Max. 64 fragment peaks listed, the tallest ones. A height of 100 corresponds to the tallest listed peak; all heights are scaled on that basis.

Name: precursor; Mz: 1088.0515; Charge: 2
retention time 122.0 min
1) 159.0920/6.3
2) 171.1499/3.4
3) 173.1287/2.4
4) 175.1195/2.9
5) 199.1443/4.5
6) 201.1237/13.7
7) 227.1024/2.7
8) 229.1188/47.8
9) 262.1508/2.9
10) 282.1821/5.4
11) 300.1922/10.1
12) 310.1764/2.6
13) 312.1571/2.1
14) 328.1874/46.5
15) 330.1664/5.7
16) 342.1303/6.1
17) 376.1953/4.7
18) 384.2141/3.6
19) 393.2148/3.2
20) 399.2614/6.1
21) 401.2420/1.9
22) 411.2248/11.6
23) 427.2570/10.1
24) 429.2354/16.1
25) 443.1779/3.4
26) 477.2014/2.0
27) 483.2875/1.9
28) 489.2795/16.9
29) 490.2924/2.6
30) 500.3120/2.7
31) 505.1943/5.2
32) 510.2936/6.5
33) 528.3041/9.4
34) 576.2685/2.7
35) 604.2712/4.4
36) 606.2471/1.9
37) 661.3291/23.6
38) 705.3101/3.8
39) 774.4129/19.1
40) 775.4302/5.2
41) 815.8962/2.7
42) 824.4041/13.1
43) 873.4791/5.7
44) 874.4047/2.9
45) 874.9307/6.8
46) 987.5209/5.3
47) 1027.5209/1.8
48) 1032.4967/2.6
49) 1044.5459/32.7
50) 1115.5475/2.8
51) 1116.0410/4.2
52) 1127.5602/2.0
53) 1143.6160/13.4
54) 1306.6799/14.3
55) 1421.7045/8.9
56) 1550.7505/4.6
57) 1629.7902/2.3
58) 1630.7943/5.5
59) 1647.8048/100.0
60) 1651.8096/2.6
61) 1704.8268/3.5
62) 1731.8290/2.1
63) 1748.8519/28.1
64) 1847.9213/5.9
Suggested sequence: VEVVTPEDYVGNVIGDLNSR
Match probability: 99%
Could also be: none
Calculated monoisotopic mass: 2174.0855 Da
Bond coverage: 17 of 19
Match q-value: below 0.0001
Observed mass: 2174.088 Da
Stretches of unproven order: V1-E2, G15-D16
Assigned peaks: 171.1499 -> internal-VV-CO, 175.1195 -> y1, 199.1443 -> internal-VV, 201.1237 -> a2, 227.1024 -> internal-PE, 229.1188 -> b2, 262.1508 -> y2, 300.1922 -> a3, 310.1764 -> b3-H2O, 328.1874 -> b3, 342.1303 -> internal-PED, 376.1953 -> y3, 399.2614 -> a4, 427.2570 -> b4, 429.2354 -> internal-EVVT, 443.1779 -> internal-TPED, 489.2795 -> y4, 500.3120 -> a5, 505.1943 -> internal-PEDY, 510.2936 -> b5-H2O, 528.3041 -> b5, 661.3291 -> y6, 774.4129 -> y7, 815.8962 -> y15-NH3²⁺, 824.4041 -> y15²⁺, 873.4791 -> y8, 874.9307 -> y16²⁺, 987.5209 -> y9, 1027.5209 -> y10-NH3, 1032.4967 -> b9, 1044.5459 -> y10, 1143.6160 -> y11, 1306.6799 -> y12, 1421.7045 -> y13, 1550.7505 -> y14, 1629.7902 -> y15-H2O, 1647.8048 -> y15, 1731.8290 -> y16-NH3, 1748.8519 -> y16, 1847.9213 -> y17

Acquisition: Digested with trypsin. Instrument for these spectra: Q Exactive.